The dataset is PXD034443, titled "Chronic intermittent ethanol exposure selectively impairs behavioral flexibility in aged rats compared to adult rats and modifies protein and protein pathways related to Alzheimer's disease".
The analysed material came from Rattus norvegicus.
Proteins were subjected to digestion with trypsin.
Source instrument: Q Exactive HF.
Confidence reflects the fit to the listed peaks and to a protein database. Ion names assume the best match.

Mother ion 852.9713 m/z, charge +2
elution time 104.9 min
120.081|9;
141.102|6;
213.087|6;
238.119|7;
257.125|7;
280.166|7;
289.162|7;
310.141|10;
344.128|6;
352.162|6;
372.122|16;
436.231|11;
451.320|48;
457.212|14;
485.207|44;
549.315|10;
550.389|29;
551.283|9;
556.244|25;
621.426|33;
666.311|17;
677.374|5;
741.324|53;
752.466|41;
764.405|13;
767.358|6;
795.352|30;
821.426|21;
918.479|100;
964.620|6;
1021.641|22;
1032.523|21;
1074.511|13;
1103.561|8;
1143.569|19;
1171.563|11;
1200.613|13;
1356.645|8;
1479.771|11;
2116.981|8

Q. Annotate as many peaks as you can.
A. [(289.16, "y3"), (436.23, "y4"), (549.32, "y5"), (677.37, "y6"), (764.41, "y7"), (821.43, "y8"), (918.48, "y9"), (1032.52, "y10"), (1103.56, "y11"), (1200.61, "y12"), (120.08, "imm(F)")]

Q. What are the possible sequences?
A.
#1 (+304.21)-LSPANPGSQLFGGR, probability 0.99

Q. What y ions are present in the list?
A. y3, y4, y5, y6, y7, y8, y9, y10, y11 and y12.

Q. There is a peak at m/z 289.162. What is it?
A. Ion: y3. m/z: 289.162. Corresponds to the last 3 residues (GGR), charge 1+.